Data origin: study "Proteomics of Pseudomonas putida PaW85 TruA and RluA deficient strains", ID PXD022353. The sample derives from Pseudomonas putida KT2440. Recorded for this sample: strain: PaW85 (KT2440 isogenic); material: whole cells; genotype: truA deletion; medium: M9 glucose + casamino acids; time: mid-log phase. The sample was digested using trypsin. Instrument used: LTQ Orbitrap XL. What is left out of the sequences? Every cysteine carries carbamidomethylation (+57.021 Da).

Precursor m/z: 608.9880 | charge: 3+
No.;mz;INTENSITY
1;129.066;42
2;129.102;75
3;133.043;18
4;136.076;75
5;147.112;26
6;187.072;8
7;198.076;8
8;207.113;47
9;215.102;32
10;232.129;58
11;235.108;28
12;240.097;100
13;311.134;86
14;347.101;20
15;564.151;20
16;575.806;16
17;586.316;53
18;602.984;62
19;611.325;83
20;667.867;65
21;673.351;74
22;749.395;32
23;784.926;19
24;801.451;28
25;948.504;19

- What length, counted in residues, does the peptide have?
  It has 16 residues.

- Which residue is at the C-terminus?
  Lysine (K)

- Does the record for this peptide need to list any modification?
  No, none.

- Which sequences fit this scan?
  QQAYLATTFKSPENVK
How sure: 0.99
Next best: none

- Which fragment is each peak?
  240.097 is b2-17, 311.134 is b3-17, 611.325 is y11^2, 136.076 is imm. Y, 129.102 is y1-18, 673.351 is y6, 667.867 is y12^2, 602.984 is parent-18^3, 586.316 is y5, 207.113 is internal-AY-28, 749.395 is y13^2, 801.451 is y7, 235.108 is internal-AY, 147.112 is y1, 784.926 is y14^2, 948.504 is y8, 575.806 is y10^2

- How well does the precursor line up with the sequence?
  The theoretical m/z is 608.9879, which gives an error of +0.2 ppm.